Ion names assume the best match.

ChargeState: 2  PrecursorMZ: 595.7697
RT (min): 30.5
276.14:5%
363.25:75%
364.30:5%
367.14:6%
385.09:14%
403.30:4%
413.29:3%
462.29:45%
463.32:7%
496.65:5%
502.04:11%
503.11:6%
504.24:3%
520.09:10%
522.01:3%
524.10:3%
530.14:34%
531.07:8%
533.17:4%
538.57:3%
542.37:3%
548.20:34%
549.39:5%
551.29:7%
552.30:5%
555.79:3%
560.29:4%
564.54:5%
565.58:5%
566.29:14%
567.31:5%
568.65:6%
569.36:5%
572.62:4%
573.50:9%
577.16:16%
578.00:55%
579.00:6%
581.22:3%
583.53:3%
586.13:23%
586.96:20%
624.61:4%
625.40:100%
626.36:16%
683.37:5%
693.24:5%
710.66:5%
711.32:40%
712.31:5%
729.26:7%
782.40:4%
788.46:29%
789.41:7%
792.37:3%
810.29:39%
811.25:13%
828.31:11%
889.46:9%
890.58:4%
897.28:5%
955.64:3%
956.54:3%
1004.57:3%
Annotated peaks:
276.14  y2
363.25  y3
462.29  y4
625.40  y5
788.46  y6
889.46  y7
1004.57  y8
403.30  b4
566.29  b5
729.26  b6
828.31  b7
385.09  b4-H2O
548.20  b5-H2O
711.32  b6-H2O
810.29  b7-H2O
364.30  y3 isotope
463.32  y4 isotope
549.39  b5-H2O isotope
567.31  b5 isotope
626.36  y5 isotope
712.31  b6-H2O isotope
789.41  y6 isotope
811.25  b7-H2O isotope
890.58  y7 isotope
Top candidate: EGDTYYVSTR, firm, 99%
Formula: C51H75N13O20
Calculated mass: 1189.5251 Da
Intensity explained: 61%
Bonds covered: 7 of 9
Precursor neutral mass: 1189.525 Da

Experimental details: The sample originates from Haloferax volcanii. Digestion was done with trypsin. The mass spectrometer used was LTQ Orbitrap Velos, with CID as the fragmentation method. MS2 resolution: low (0.5 m/z tolerance).